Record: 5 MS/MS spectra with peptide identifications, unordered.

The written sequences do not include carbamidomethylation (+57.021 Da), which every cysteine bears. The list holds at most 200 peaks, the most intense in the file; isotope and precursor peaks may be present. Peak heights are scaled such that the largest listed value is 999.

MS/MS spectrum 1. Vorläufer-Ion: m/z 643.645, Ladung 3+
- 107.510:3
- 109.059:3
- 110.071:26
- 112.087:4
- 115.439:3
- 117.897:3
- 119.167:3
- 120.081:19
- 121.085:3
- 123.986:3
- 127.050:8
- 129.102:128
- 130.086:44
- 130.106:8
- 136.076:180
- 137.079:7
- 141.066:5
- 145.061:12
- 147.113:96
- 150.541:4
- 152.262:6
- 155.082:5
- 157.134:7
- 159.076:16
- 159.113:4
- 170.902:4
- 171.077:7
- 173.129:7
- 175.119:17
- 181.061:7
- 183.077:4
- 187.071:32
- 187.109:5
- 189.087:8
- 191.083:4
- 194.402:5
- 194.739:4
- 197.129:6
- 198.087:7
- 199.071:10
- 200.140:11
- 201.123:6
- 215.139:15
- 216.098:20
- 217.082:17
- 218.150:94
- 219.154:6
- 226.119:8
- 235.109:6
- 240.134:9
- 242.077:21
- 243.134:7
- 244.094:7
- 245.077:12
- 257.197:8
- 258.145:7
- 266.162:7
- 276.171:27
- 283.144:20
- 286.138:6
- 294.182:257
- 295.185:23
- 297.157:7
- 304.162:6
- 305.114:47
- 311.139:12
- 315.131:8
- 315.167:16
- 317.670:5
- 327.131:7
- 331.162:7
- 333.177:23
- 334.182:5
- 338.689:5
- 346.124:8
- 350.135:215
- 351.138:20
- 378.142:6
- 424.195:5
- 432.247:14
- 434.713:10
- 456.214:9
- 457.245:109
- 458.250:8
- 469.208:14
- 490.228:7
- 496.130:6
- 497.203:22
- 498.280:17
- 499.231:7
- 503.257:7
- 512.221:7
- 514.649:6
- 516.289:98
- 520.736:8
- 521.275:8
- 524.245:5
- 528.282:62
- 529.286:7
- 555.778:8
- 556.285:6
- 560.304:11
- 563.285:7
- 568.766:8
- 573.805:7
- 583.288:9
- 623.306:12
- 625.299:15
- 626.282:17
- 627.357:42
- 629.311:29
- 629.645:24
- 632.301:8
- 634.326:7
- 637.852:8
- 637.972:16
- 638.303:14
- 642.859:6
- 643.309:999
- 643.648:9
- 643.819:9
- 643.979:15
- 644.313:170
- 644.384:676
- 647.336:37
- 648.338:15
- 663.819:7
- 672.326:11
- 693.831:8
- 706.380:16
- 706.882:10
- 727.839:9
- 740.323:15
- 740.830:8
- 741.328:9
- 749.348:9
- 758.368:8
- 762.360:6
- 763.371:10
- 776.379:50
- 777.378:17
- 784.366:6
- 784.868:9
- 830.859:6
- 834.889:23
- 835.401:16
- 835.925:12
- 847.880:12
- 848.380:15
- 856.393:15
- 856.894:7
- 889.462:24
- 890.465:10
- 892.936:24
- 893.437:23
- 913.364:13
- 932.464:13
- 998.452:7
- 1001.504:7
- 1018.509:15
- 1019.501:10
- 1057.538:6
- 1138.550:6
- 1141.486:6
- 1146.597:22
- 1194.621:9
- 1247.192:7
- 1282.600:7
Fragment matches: {"147.113": "y1 +K", "218.150": "y2 +A", "333.177": "y3 +D", "432.247": "y4 +V", "560.304": "y5 +Q", "647.336": "y6 +S", "776.379": "y7 +E", "889.462": "y8 +I", "1018.509": "y9 +E", "1146.597": "y10 +K", "573.805": "y10(2+)", "637.852": "y11(2+) +K", "706.380": "y12(2+) +H", "892.936": "y15(2+) +DEE", "129.102": "y1-H2O", "130.086": "y1-NH3", "200.140": "y2-H2O", "201.123": "y2-NH3", "315.167": "y3-H2O", "758.368": "y7-H2O", "632.301": "b10-H2O(2+)", "643.309": "prec(3+)", "286.138": "int(VDA)", "524.245": "int(EEHK)", "110.071": "H immonium", "130.106": "y1-H2O isotope", "219.154": "y2 isotope", "334.182": "y3 isotope", "643.648": "prec(3+) isotope", "643.979": "prec(3+) 2nd isotope", "648.338": "y6 isotope", "706.882": "y12(2+) isotope", "777.378": "y7 isotope", "890.465": "y8 isotope", "893.437": "y15(2+) isotope", "1019.501": "y9 isotope"}
Call: [Acetyl]-TDEEHKKEIESQVDAK isolated at M+1 (near certain)
Neutral mass: 1927.913 Da (M+1 peak)
Order not shown by the fragments: D2-E4

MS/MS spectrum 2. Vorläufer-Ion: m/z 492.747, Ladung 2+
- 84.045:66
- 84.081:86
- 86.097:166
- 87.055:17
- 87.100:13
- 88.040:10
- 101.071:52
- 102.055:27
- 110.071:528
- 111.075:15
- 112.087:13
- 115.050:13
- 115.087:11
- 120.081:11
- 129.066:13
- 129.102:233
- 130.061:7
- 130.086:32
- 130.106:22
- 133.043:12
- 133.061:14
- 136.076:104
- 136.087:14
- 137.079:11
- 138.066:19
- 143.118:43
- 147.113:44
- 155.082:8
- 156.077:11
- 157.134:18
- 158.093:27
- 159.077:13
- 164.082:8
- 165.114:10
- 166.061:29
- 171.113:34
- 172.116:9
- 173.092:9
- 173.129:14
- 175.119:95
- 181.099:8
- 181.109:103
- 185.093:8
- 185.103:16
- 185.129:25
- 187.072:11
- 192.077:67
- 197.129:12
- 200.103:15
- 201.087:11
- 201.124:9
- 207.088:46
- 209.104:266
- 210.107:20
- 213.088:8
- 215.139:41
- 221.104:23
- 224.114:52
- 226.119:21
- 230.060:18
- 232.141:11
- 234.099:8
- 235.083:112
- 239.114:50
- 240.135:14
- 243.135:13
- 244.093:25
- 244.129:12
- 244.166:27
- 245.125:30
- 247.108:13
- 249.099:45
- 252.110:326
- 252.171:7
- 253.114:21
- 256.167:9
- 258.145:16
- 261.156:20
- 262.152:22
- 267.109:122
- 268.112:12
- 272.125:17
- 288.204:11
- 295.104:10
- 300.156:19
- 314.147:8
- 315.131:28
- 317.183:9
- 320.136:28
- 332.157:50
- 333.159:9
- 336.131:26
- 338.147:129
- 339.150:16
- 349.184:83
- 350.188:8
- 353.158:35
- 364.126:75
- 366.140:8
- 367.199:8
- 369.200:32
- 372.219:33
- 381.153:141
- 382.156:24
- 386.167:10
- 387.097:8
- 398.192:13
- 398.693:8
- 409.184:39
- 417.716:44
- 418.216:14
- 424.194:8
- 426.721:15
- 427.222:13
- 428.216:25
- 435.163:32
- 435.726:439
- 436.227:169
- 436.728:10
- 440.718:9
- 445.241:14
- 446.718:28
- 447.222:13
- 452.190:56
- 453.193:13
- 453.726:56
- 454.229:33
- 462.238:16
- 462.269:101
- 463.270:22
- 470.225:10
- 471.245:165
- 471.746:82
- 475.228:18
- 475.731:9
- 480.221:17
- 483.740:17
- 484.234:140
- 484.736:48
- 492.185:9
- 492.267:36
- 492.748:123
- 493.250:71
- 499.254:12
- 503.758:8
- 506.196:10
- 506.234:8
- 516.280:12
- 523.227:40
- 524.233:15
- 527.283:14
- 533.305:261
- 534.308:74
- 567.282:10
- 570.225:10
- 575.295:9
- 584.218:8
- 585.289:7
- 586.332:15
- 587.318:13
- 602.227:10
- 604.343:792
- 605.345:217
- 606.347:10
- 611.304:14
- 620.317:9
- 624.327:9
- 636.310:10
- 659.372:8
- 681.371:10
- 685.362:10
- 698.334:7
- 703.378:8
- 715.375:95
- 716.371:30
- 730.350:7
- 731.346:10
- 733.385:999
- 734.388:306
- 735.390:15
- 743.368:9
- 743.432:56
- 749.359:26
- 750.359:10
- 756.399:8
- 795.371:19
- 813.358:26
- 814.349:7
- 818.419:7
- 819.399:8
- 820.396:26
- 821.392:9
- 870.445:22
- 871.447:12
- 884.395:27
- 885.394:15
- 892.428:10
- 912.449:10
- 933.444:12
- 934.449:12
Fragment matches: {"175.119": "y1 +R", "262.152": "y2 +S", "349.184": "y3 +S", "462.269": "y4 +L", "533.305": "y5 +A", "604.343": "y6 +A", "733.385": "y7 +E", "367.199": "y7(2+)", "870.445": "y8 +H", "435.726": "y8(2+)", "158.093": "y1-NH3", "245.125": "y2-NH3", "332.157": "y3-NH3", "445.241": "y4-NH3", "516.280": "y5-NH3", "586.332": "y6-H2O", "587.318": "y6-NH3", "715.375": "y7-H2O", "426.721": "y8-H2O(2+)", "483.740": "prec-NH3(2+)", "157.134": "int(AL-CO)", "173.092": "int(EA-CO)", "173.129": "int(LS-CO)", "185.129": "int(AL)", "201.087": "int(EA)", "201.124": "int(LS)", "239.114": "int(HE-CO)", "249.099": "int(HE-H2O)", "256.167": "int(AAL)", "267.109": "int(HE)", "272.125": "int(EAA)", "320.136": "int(HEA-H2O)", "338.147": "int(HEA)", "409.184": "int(HEAA)", "84.045": "E-H2O immonium", "86.097": "L/I immonium", "102.055": "E immonium", "110.071": "H immonium", "112.087": "R-NH3 immonium", "87.100": "L/I immonium isotope", "111.075": "H immonium isotope", "268.112": "int(HE) isotope", "333.159": "y3-NH3 isotope", "339.150": "int(HEA) isotope", "350.188": "y3 isotope", "427.222": "y8-H2O(2+) isotope", "436.227": "y8(2+) isotope", "436.728": "y8(2+) 2nd isotope", "463.270": "y4 isotope", "484.234": "prec-NH3(2+) isotope", "484.736": "prec-NH3(2+) 2nd isotope", "534.308": "y5 isotope", "605.345": "y6 isotope", "606.347": "y6 2nd isotope", "716.371": "y7-H2O isotope", "734.388": "y7 isotope", "735.390": "y7 2nd isotope", "871.447": "y8 isotope"}
Call: [Acetyl]-AHEAALSSR isolated at M+1 (very likely)
Neutral mass: 983.479 Da (M+1 peak)
Order not shown by the fragments: none

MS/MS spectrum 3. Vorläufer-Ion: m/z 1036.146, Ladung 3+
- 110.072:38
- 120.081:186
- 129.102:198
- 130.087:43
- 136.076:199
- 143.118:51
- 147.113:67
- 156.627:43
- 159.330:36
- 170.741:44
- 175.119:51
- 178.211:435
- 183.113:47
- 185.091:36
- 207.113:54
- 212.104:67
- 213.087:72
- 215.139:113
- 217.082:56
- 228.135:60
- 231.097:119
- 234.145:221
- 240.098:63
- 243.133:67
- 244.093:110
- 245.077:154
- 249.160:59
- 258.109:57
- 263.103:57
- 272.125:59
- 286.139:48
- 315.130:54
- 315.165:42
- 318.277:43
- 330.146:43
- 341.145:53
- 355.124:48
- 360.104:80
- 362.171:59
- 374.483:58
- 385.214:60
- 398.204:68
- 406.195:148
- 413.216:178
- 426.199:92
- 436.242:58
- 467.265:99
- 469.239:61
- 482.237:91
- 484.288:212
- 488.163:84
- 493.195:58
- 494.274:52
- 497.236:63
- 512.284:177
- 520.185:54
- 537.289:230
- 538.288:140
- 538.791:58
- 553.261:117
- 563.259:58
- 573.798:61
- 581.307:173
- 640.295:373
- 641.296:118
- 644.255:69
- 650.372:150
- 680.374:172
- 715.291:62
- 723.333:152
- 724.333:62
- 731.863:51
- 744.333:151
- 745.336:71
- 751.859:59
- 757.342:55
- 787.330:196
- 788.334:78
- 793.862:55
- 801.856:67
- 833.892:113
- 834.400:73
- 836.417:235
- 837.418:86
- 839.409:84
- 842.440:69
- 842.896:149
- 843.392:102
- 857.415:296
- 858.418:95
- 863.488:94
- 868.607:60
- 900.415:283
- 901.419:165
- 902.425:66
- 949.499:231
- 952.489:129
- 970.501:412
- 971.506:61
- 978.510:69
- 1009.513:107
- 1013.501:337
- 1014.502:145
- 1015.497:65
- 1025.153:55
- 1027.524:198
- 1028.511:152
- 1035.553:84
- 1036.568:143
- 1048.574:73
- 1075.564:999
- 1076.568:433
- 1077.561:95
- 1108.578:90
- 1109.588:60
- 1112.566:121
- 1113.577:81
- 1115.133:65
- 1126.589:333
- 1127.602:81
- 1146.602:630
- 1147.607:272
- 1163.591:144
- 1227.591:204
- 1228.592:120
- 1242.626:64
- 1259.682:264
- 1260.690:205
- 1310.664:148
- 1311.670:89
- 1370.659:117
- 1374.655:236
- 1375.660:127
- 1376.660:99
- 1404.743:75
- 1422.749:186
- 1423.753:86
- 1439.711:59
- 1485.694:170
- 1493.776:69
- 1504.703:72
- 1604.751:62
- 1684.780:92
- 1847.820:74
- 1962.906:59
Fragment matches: {"147.113": "y1 +K", "234.145": "y2 +S", "406.195": "y4 +GD", "553.261": "y5 +F", "640.295": "y6 +S", "787.330": "y7 +M[Oxidation]", "900.415": "y8 +L", "1013.501": "y9 +I", "1112.566": "y10 +V", "1227.591": "y11 +D", "1374.655": "y12 +F", "1604.751": "y14 +TE", "228.135": "b3 +AGV", "413.216": "b6 +GGA", "512.284": "b7 +V", "842.440": "b11", "1028.511": "b13 +AD", "129.102": "y1-H2O", "130.087": "y1-NH3", "723.333": "y7-CH4SO", "836.417": "y8-CH4SO", "949.499": "y9-CH4SO", "1048.574": "y10-CH4SO", "1163.591": "y11-CH4SO", "1310.664": "y12-CH4SO", "1439.711": "y13-CH4SO", "1485.694": "y13-H2O", "494.274": "b7-H2O", "581.307": "b8-H2O", "680.374": "b9-H2O", "385.214": "a6", "484.288": "a7", "315.165": "int(GAVS)", "362.171": "int(FDV)", "493.195": "int(TEFD)", "120.081": "F immonium", "641.296": "y6 isotope", "724.333": "y7-CH4SO isotope", "788.334": "y7 isotope", "837.418": "y8-CH4SO isotope", "901.419": "y8 isotope", "902.425": "y8 2nd isotope", "1014.502": "y9 isotope", "1015.497": "y9 2nd isotope", "1113.577": "y10 isotope", "1228.592": "y11 isotope", "1311.670": "y12-CH4SO isotope", "1375.660": "y12 isotope", "1376.660": "y12 2nd isotope"}
Call: AGVGGAVSVGSADSEEQTEFDVILM[Oxidation]SFGDSK isolated at M+1 (near certain)
Neutral mass: 3105.416 Da (M+1 peak)
Order not shown by the fragments: A1-V3, G4-A6, S8-S11, A12-D13, S14-Q17, T18-E19, G28-D29

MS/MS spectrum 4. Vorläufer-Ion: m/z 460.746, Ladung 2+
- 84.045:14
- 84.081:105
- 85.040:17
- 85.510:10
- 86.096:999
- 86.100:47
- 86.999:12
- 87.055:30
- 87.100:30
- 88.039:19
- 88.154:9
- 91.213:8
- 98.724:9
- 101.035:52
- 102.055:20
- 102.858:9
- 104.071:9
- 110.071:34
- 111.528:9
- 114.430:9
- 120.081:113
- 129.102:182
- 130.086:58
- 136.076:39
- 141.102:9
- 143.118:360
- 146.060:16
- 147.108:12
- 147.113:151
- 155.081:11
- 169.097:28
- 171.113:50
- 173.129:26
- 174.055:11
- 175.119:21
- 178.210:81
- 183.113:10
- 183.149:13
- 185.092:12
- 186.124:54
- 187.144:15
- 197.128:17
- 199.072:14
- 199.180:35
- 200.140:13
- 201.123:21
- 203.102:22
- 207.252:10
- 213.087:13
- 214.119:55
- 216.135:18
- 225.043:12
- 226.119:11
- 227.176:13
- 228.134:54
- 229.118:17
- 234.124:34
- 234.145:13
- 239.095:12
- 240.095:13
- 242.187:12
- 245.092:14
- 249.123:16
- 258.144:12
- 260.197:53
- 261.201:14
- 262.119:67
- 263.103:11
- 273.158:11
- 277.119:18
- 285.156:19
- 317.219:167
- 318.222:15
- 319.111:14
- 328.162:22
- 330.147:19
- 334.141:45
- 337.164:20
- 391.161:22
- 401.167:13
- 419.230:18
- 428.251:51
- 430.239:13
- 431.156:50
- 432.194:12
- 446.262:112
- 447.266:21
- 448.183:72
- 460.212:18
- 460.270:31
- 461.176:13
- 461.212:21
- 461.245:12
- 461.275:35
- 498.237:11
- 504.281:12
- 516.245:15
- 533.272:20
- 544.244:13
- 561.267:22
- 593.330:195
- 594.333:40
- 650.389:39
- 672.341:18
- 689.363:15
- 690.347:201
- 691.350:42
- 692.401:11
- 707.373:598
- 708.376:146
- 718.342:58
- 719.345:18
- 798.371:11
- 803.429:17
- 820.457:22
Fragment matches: {"147.113": "y1 +K", "260.197": "y2 +L", "317.219": "y3 +G", "446.262": "y4 +E", "593.330": "y5 +F", "707.373": "y6 +N", "820.457": "y7 +I", "129.102": "y1-H2O", "130.086": "y1-NH3", "242.187": "y2-H2O", "428.251": "y4-H2O", "689.363": "y6-H2O", "690.347": "y6-NH3", "803.429": "y7-NH3", "143.118": "int(GL-CO)", "171.113": "int(GL)", "200.140": "int(IN-CO)", "228.134": "int(IN)", "234.124": "int(NF-CO)", "249.123": "int(FE-CO)", "262.119": "int(NF)", "277.119": "int(FE)", "334.141": "int(FEG)", "391.161": "int(NFE)", "448.183": "int(NFEG)", "84.045": "E-H2O immonium", "84.081": "K-NH3 immonium", "86.096": "L/I immonium", "87.055": "N immonium", "102.055": "E immonium", "120.081": "F immonium", "261.201": "y2 isotope", "318.222": "y3 isotope", "447.266": "y4 isotope", "594.333": "y5 isotope", "691.350": "y6-NH3 isotope", "708.376": "y6 isotope"}
Call: [Acetyl]-GINFEGLK isolated at M+1 (very likely)
Neutral mass: 919.477 Da (M+1 peak)
Order not shown by the fragments: none

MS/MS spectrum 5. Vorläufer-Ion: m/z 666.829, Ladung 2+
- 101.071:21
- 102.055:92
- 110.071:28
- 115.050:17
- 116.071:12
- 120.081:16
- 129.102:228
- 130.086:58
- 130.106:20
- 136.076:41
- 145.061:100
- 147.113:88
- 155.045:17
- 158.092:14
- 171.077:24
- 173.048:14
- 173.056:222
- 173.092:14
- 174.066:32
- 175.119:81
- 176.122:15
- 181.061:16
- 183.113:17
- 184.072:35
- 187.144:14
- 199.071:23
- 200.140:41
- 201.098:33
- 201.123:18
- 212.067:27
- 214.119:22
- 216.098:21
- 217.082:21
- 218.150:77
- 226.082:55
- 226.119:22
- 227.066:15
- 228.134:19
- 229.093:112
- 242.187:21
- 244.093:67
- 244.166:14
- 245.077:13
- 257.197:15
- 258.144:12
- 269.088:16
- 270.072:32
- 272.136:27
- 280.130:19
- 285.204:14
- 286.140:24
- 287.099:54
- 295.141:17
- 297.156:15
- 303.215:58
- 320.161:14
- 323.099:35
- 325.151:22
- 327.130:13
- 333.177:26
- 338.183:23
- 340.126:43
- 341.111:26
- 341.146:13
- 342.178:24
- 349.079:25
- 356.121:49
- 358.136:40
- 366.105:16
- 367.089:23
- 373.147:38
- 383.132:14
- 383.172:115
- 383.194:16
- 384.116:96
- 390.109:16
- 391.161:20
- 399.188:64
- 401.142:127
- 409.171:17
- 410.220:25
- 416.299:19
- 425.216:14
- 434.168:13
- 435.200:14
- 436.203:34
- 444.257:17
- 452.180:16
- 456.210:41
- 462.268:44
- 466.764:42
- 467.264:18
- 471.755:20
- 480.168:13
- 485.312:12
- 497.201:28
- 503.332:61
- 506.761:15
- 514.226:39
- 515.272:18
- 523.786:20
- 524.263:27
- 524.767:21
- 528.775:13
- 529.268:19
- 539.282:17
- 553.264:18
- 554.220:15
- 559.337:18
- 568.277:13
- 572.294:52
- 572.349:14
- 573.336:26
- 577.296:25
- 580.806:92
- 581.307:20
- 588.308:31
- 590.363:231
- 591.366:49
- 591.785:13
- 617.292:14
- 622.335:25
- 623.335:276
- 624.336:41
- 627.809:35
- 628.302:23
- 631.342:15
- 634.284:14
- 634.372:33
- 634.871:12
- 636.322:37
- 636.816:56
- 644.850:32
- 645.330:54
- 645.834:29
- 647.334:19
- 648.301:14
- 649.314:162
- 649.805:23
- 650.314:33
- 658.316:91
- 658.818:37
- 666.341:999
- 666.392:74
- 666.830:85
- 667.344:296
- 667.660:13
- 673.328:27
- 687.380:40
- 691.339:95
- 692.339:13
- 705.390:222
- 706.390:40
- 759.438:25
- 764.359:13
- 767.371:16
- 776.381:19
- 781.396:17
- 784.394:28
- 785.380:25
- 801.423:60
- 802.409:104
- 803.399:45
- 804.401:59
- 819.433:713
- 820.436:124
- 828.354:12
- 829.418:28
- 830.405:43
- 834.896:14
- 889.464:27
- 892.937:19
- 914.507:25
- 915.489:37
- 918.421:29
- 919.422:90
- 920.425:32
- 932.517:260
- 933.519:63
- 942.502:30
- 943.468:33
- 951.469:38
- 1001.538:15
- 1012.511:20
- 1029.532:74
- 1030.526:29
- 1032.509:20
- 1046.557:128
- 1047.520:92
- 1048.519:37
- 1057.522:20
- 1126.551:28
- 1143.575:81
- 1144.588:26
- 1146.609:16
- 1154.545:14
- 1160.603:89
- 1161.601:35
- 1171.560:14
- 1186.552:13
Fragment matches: {"147.113": "y1 +K", "303.215": "y2 +R", "416.299": "y3 +I", "503.332": "y4 +S", "590.363": "y5 +S", "705.390": "y6 +D", "819.433": "y7 +N", "410.220": "y7(2+)", "932.517": "y8 +L", "466.764": "y8(2+)", "1046.557": "y9 +N", "523.786": "y9(2+)", "1160.603": "y10 +N", "580.806": "y10(2+)", "129.102": "y1-H2O", "130.086": "y1-NH3", "285.204": "y2-H2O", "572.349": "y5-H2O", "573.336": "y5-NH3", "687.380": "y6-H2O", "801.423": "y7-H2O", "802.409": "y7-NH3", "914.507": "y8-H2O", "915.489": "y8-NH3", "1029.532": "y9-NH3", "515.272": "y9-NH3(2+)", "1143.575": "y10-NH3", "572.294": "y10-NH3(2+)", "666.341": "prec(2+)", "342.178": "int(NNL)", "444.257": "int(SSIR)", "102.055": "E immonium", "130.106": "y1-H2O isotope", "467.264": "y8(2+) isotope", "581.307": "y10(2+) isotope", "591.366": "y5 isotope", "706.390": "y6 isotope", "803.399": "y7-NH3 isotope", "820.436": "y7 isotope", "933.519": "y8 isotope", "1030.526": "y9-NH3 isotope", "1144.588": "y10-NH3 isotope", "1161.601": "y10 isotope"}
Call: [Acetyl]-ENNLNDSSIRK isolated at M+1 (very likely); alternatively [Acetyl]-EN[Deamidated]NLNDSSIRK (long shot)
Either deamidation, or the instrument picked a heavier isotope.
Neutral mass: 1331.643 Da (M+1 peak)
Order not shown by the fragments: none

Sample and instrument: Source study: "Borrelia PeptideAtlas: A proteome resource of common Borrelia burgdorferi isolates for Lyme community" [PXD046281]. The sample originates from Borreliella burgdorferi.